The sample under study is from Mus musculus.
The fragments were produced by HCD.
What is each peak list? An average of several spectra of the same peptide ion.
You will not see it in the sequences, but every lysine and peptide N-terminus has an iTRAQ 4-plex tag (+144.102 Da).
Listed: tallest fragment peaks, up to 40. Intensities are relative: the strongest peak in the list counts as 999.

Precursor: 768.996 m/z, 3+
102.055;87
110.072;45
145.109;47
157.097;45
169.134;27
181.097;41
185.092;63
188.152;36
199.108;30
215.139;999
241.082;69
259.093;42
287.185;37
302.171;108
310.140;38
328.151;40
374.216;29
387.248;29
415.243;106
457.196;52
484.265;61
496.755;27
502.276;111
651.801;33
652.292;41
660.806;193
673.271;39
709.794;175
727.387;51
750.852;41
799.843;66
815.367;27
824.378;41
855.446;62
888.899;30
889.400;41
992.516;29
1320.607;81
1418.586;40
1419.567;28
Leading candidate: AAQSPQQHS[Phospho]SGDPTEEESPV
Probability correct: 0.50
Not ruled out: AAQSPQQHSS[Phospho]GDPTEEESPV, probability 0.45
Source protein: Monocarboxylate transporter 1 (Slc16a1, P53986)
Fragment ions (best match): 215.14 [y2], 302.17 [y3], 287.19 [b2], 415.24 [b3], 502.28 [b4], 727.39 [b6], 855.45 [b7], 496.76 [b8^2+], 1418.59 [b12], 709.79 [b12^2+], 484.27 [b4-18], 1320.61 [b12-98], 660.81 [b12-98^2+], 799.84 [b14-18^2+], 824.38 [b15-98^2+], 888.90 [b16-98^2+], 188.15 [a1], 387.25 [a3], 157.10 [int SP-28], 181.10 [int PT-18], 185.09 [int SP], 199.11 [int PT], 241.08 [int EE-18], 259.09 [int EE], 310.14 [int PTE-18], 328.15 [int PTE], 457.20 [int PTEE], 673.27 [int PTEEES], 102.06 [immonium E], 110.07 [immonium H], 145.11 [whole tag], 889.40 [b16-98^2+ isotope], 1419.57 [b12 isotope]